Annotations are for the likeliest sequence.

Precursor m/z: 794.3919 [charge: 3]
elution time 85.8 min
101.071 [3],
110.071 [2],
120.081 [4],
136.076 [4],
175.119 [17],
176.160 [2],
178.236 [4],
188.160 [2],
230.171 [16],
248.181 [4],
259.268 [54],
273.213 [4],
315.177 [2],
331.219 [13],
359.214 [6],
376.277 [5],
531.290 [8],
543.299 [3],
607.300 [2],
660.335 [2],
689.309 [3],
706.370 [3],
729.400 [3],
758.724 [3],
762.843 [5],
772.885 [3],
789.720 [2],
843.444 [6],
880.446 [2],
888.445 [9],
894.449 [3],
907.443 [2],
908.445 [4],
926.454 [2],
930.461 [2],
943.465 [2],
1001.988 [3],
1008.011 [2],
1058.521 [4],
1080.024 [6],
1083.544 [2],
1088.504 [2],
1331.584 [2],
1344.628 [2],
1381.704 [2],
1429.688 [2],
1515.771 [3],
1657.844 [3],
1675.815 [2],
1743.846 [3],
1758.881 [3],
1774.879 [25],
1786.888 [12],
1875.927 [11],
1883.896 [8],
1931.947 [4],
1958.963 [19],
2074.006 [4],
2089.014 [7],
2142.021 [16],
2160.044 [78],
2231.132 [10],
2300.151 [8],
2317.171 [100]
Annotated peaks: none made
Peptide matches: none found
Observed mass: 2380.154 Da

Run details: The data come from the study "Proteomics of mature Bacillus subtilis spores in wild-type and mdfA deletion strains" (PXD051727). Material from Bacillus subtilis PY79 was analysed. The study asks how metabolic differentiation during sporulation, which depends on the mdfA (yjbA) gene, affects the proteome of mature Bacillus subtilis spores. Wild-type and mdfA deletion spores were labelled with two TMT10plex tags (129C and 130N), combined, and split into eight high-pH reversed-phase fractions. Sample conditions: strain: PY79; material: mature spores; extract: high pH reversed-phase peptide fraction; fraction: 3. The proteins underwent trypsin digestion. Instrument: Orbitrap Fusion.